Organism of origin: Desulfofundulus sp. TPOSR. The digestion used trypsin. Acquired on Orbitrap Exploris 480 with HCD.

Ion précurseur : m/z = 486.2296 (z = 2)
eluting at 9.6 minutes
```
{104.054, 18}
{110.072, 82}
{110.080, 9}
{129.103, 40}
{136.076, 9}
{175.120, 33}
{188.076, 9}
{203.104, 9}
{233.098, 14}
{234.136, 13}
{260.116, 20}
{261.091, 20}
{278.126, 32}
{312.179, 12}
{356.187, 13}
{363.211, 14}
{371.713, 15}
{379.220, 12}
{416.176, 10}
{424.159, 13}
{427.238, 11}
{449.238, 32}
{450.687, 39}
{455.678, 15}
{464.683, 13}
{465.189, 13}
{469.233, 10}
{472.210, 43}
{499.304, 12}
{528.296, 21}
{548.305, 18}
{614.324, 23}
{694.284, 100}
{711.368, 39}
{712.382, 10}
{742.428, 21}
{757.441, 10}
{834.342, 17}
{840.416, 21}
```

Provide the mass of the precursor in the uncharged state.
970.445 Da, calculated as (m/z − 1.00728) × 2.

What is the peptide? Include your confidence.
MEYVHHR 0.99

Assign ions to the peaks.
y1 = 175.120, y2 = 312.179, y3 = 449.238, y4 = 548.305, y5 = 711.368, y5 2+ = 356.187, y6 = 840.416, b2 = 261.091, b3 = 424.159, a2 = 233.098, imm. M = 104.054, imm. H = 110.072, imm. Y = 136.076

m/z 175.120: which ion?
The ion y1 gives the peak at m/z 175.120; it corresponds to the last residue (R), charge 1+.

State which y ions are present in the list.
y1, y2, y3, y4, y5 and y6.

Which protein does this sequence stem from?
Cobalt-precorrin-5B C(1)-methyltransferase (cbiD, A0A1M6DKW5, Desulfofundulus thermosubterraneus), residues 327 to 333.